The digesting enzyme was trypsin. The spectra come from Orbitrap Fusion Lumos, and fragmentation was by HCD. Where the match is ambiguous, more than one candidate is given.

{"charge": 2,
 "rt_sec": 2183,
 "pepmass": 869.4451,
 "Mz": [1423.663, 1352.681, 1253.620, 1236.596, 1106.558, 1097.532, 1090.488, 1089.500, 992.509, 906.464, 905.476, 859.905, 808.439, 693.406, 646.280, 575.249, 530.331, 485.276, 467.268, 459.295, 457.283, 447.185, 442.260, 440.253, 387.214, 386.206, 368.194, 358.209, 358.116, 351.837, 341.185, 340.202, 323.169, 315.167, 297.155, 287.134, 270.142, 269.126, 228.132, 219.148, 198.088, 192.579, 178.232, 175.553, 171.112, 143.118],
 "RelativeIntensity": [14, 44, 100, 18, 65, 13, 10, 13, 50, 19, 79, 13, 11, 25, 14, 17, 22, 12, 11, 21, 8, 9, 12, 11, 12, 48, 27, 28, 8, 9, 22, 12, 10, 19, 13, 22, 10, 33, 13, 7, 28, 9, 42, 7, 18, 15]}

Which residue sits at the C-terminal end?
Lysine [K].

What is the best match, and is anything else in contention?
VAGSAVFNSPDYAQAIK (99%)

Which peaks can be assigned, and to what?
a2	143.12
b2	171.11
b3	228.13
int(AGSA)	287.13
b4-H2O	297.16
b4	315.17
a5	358.21
b5-H2O	368.19
b5	386.21
y4-NH3	442.26
y4	459.30
b6-H2O	467.27
b6	485.28
y5	530.33
int(PDYAQ)	575.25
y6	693.41
y8	905.48
y9	992.51
y10	1106.56
y11-NH3	1236.60
y11	1253.62
y12	1352.68

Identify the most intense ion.
m/z 1253.620 = y11; the last 11 residues (FNSPDYAQAIK), charge 1+.

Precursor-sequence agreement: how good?
The deviation from the calculated m/z of 869.4440 is +1.3 ppm.